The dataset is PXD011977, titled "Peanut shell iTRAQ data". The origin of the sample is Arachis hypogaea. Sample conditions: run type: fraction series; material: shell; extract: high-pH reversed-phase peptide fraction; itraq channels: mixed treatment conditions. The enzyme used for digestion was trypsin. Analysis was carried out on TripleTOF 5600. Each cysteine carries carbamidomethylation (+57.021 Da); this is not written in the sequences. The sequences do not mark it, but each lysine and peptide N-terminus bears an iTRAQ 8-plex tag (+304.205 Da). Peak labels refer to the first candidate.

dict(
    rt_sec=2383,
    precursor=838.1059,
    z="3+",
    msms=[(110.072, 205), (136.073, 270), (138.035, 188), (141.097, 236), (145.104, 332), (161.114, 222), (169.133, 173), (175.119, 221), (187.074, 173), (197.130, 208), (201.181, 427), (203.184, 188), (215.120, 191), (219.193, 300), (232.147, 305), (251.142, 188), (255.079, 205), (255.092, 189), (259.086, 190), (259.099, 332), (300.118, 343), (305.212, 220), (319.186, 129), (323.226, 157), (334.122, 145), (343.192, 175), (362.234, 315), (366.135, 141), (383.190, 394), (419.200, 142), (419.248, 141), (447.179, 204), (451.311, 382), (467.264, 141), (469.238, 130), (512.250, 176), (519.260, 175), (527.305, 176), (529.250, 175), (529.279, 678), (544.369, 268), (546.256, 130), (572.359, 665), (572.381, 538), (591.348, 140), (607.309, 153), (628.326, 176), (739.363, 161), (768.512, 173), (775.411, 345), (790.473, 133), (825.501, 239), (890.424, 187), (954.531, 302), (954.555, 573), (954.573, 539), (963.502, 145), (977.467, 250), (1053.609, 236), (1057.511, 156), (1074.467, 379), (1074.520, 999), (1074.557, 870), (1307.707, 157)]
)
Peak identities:
175.119: y1+
529.279: y5+
775.411: y7+
890.424: y8+
977.467: y9+
1074.520: y10+
362.234: b1+
825.501: b6+
954.555: b7+
1053.609: b8+
512.250: y5-NH3+
529.250: y10-NH3++
1307.707: b11-H2O+
544.369: a3+
300.118: int PSD
383.190: int PVGE
546.256: int PSDFV
305.212: tag ion
Possible sequences:
1. GPLPVGEVANSIPSDFVPAEGR [secure]
Modified residues: only the fixed ones; Elemental formula: C105[13C]7H178N29[15N]O35; Monoisotopic mass: 2511.3276 Da; Matched intensity: 34%; Bonds covered: 10 of 21; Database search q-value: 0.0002; Precursor neutral mass: 2511.296 Da; Order not shown by the fragments: P2-G6, A9-I12, F16-V17, P18-G21